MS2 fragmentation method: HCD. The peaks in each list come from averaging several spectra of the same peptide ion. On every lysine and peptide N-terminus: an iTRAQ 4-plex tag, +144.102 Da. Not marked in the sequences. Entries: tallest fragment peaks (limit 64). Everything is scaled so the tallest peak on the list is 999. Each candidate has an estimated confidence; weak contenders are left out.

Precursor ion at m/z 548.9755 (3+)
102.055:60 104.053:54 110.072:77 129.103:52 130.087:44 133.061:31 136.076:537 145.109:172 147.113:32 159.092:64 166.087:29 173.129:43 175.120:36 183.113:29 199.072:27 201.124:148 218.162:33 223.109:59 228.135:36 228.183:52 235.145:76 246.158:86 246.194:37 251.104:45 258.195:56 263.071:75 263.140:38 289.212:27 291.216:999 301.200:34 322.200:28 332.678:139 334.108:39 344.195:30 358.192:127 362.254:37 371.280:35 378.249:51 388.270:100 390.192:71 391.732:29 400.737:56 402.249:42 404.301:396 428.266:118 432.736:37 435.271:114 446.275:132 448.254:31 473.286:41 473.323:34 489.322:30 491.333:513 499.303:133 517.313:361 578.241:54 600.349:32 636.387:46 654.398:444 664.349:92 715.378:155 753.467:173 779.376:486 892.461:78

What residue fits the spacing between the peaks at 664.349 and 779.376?
A residue mass of 115.027, that of aspartate (D), matches the observed gap of 115.027.

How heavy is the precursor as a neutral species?
1643.905 Da, obtained as 3 × (m/z − 1.00728).

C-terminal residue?
That is lysine (K).

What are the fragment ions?
immonium M	104.05
immonium Y	136.08
intact tag	145.11
internal-VT-CO	173.13
internal-VT-H2O	183.11
internal-VT	201.12
a1	218.16
internal-YS-CO	223.11
internal-VY-CO	235.15
b1	246.16
internal-YS	251.10
internal-M(+15.99)D	263.07
internal-VY	263.14
y1	291.22
internal-AM(+15.99)D	334.11
y2	404.30
b3-H2O	428.27
b3	446.28
y3-H2O	473.32
a4	489.32
y3	491.33
b4-H2O	499.30
b4	517.31
b5-CH4SO	600.35
y4-H2O	636.39
y4	654.40
b5	664.35
b6-CH4SO	715.38
y5	753.47
b6	779.38
b7	892.46

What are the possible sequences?
TVTAM(+15.99)DIVYSLK (confidence 0.99)

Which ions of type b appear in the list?
b1, b3, b4, b5, b6 and b7.

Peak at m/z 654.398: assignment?
The m/z 654.398 peak is y4, meaning the last 4 residues (YSLK), charge 1+.

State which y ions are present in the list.
y1, y2, y3, y4 and y5.